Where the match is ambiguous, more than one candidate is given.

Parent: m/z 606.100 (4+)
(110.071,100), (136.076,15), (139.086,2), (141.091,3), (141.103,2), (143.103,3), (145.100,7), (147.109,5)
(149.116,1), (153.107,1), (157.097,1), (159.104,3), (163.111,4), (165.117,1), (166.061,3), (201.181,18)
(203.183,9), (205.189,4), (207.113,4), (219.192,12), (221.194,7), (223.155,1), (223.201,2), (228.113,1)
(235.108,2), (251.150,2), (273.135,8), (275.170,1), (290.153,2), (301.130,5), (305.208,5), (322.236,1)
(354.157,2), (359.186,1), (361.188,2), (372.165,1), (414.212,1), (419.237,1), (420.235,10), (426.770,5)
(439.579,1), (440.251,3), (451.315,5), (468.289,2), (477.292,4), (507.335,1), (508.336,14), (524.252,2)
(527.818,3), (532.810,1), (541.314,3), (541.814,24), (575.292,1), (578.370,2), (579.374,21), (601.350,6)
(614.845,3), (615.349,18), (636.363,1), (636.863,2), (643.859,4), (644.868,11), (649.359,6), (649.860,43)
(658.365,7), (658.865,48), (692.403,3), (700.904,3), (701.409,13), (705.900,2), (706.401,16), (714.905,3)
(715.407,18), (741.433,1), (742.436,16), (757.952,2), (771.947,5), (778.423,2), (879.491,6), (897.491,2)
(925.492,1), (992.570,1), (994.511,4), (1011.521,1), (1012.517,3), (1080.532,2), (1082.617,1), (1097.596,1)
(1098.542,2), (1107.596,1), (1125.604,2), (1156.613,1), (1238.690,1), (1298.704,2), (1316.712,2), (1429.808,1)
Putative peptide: [iTRAQ8plex]-DK[iTRAQ8plex]TEFSIIHYAGK[iTRAQ8plex]
Confidence in the match: near certain
Mods: an iTRAQ 8-plex tag on the N-terminus, an iTRAQ 8-plex tag on K2 and an iTRAQ 8-plex tag on K13
Elemental formula: C90[13C]21H177N26[15N]3O30
Calculated mass: 2420.3832 Da
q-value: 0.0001
From protein: Myosin-11 (MYH11, A0A452E5B5)
Taxon: Capra hircus
Observed mass: 2420.371 Da
Order not fixed by the main ion series: none
Peak identities:
110.071  immonium H
658.865  b6^2+
649.860  b6-H2O^2+
541.814  b4^2+
579.374  y3
615.349  b5^2+
715.407  b7^2+
742.436  y4
706.401  b7-H2O^2+
136.076  immonium Y
508.336  y2
420.235  b1
879.491  y5
426.770  b2^2+
451.315  y1
305.208  tag ion
771.947  b8^2+
477.292  b3^2+
207.113  FS-CO internal
440.251  y5^2+
1316.712  b6
251.150  IH internal
468.289  b3-H2O^2+
1298.704  b6-H2O
235.108  FS internal
532.810  b4-H2O^2+
414.212  IHY internal
223.155  IH-CO internal
1429.808  b7
992.570  y6
372.165  HYA internal
1082.617  b4

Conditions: Species sampled: Capra hircus. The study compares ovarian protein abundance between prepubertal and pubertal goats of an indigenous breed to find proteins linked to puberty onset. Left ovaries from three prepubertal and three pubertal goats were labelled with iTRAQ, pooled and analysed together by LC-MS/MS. Conditions of this sample: strain: Anhui white goat; material: ovary; itraq mix: prepubertal and pubertal ovaries. Protease for the digest: trypsin. The mass spectrometer was Q Exactive HF.